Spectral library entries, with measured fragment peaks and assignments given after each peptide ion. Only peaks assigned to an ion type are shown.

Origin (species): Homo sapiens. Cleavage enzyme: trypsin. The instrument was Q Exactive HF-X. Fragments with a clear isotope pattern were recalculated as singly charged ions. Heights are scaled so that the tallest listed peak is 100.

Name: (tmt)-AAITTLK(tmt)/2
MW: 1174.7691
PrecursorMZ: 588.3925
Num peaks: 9
230.171 100 tag ion
273.213 7 a(1)
301.208 14 b(1)
372.245 14 b(2)
376.277 36 y(1)
485.330 10 b(3)
586.378 9 b(4)
691.457 7 y(4)
1175.781 34 precursor
ID confidence: near certain, 99%

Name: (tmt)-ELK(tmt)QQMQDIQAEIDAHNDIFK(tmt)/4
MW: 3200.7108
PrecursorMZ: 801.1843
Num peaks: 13
110.072 53 H immonium
230.171 100 tag ion
376.277 22 y(1)
523.346 23 y(2)
636.430 14 y(3)
751.460 16 y(4)
1002.561 12 y(6)
1085.672 15 b(5)
1459.802 63 b(8)
1572.886 17 b(9)
1700.946 21 b(10)
1771.983 12 b(11)
1901.027 16 b(12)
ID confidence: near certain, 98%

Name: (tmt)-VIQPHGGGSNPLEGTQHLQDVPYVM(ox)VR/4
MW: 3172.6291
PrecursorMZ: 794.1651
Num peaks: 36
101.071 16 Q immonium
110.071 83 H immonium
175.119 17 y(1)
207.124 25 int. PH-CO
230.171 24 tag ion
235.119 7 int. PH
251.151 8 int. HL
301.244 8 a(1)
329.239 23 b(1)
442.324 39 b(2)
542.388 11 a(3)
570.383 96 b(3)
716.410 38 y(6)-CH4SO
776.499 46 a(5)
780.409 17 y(6)
804.495 26 b(5)
815.480 30 y(7)-CH4SO
861.517 17 b(6)
879.479 8 y(7)
918.538 12 b(7)
930.506 14 y(8)-CH4SO
975.560 15 b(8)
1044.580 9 b(9)-H2O
1058.566 27 y(9)-CH4SO
1062.592 10 b(9)
1122.563 9 y(9)
1148.640 10 a(10)
1158.623 26 b(10)-H2O
1171.650 19 y(10)-CH4SO
1176.635 100 b(10)
1273.687 21 b(11)
1308.708 11 y(11)-CH4SO
1358.777 9 a(12)
1386.772 15 b(12)
1515.816 19 b(13)
1655.875 12 b(15)-H2O
ID confidence: near certain, 99%

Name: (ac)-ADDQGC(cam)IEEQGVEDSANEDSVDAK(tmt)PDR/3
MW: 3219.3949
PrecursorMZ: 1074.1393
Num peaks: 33
114.055 19 b(1)
175.119 47 y(1)
203.067 13 int. DS
218.060 13 int. GC(cam)
229.083 25 b(2)
230.171 17 tag ion
231.062 35 int. DD
244.093 19 int. DQ
344.110 41 b(3)
359.121 29 int. DDQ
387.199 49 y(3)
416.142 11 int. DDQG
454.158 11 b(4)-H2O
472.168 30 b(4)
511.179 10 b(5)-H2O
529.190 42 b(5)
744.458 11 y(4)
815.496 100 y(5)
930.523 21 y(6)
1116.623 69 y(8)
1231.651 19 y(9)
1360.692 11 y(10)
1474.738 20 y(11)
1545.773 15 y(12)
1632.807 64 y(13)
1747.834 22 y(14)
1858.866 12 y(15)-H2O
1876.874 32 y(15)
2032.967 39 y(17)
2144.003 23 y(18)-NH3
2290.069 11 y(19)
2401.095 12 y(20)-H2O
2419.112 14 y(20)
ID confidence: near certain, 99%

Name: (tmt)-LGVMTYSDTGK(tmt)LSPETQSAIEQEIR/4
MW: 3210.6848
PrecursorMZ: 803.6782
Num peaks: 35
101.071 13 Q immonium
136.076 93 Y immonium
175.119 42 y(1)
199.108 15 int. PE-CO
227.103 26 int. PE
230.171 100 tag ion
288.204 42 y(2)
310.141 14 int. PET-H2O
315.260 12 a(1)
328.152 14 int. PET
343.255 21 b(1)
400.277 22 b(2)
471.351 15 a(3)
499.346 62 b(3)
516.336 13 int. TGK(tmt)
545.306 32 y(4)
630.387 53 b(4)
674.349 51 y(5)
713.424 46 b(5)-H2O
731.434 64 b(5)
787.433 47 y(6)
858.471 35 y(7)
894.499 13 b(6)
945.503 64 y(8)
1073.562 12 y(9)
1096.559 17 b(8)
1174.613 13 y(10)
1400.706 20 y(12)
1583.893 20 a(11)
1611.887 67 b(11)
1696.977 19 a(12)
1724.972 39 b(12)
1784.009 23 a(13)
1793.994 23 b(13)-H2O
1812.004 68 b(13)
ID confidence: near certain, 99%

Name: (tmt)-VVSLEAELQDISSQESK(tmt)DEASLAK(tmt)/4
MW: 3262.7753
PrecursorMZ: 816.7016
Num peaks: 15
102.055 20 E immonium
230.171 95 tag ion
330.167 14 int. SLE
357.178 19 int. LQD
376.277 100 y(1)
447.314 44 y(2)
515.341 16 b(3)
628.425 22 b(4)
647.431 16 y(4)
757.469 63 b(5)
828.506 49 b(6)
957.549 76 b(7)
1406.831 16 y(9)
1750.966 19 y(12)
1837.999 39 y(13)
ID confidence: near certain, 99%